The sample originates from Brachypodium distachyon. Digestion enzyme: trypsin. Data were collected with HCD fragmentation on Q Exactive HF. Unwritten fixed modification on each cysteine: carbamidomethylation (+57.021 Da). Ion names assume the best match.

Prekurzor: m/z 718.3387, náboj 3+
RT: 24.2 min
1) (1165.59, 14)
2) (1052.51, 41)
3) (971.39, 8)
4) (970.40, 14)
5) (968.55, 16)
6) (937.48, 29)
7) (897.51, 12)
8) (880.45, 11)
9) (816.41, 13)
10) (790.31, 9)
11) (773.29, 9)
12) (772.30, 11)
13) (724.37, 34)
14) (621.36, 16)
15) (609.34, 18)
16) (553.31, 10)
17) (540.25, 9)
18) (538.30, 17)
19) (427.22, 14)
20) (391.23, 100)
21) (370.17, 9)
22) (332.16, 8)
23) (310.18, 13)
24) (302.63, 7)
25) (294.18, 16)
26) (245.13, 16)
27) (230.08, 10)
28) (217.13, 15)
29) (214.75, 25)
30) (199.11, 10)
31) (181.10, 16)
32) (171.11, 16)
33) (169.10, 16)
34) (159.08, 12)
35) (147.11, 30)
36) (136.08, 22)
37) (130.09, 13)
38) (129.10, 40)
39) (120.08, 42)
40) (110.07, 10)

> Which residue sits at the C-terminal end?
Lysine (K)

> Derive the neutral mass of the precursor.
Neutral mass = 3 × (m/z − 1.00728) = 2151.994 Da.

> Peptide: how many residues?
21 residues.

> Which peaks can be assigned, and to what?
{"Imm-F": 120.08, "y(1)-H2O": 129.10, "y(1)-NH3": 130.09, "y(1)": 147.11, "b(2)": 159.08, "int. PT-CO": 171.11, "int. PT-H2O": 181.10, "int. PT": 199.11, "int. FP-CO": 217.13, "int. DGG": 230.08, "int. FP": 245.13, "y(2)": 294.18, "b(5)-H2O": 370.17, "y(3)": 391.23, "int. PTID": 427.22, "y(4)": 538.30, "y(5)": 609.34, "y(6)": 724.37, "b(8)-H2O": 772.30, "b(8)-NH3": 773.29, "b(8)": 790.31, "y(8)": 880.45, "y(9)": 937.48, "b(10)-H2O": 970.40, "b(10)-NH3": 971.39, "y(10)": 1052.51, "y(11)": 1165.59}

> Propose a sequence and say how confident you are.
GTGTANQCPTIDGGVDAFPFK (99%)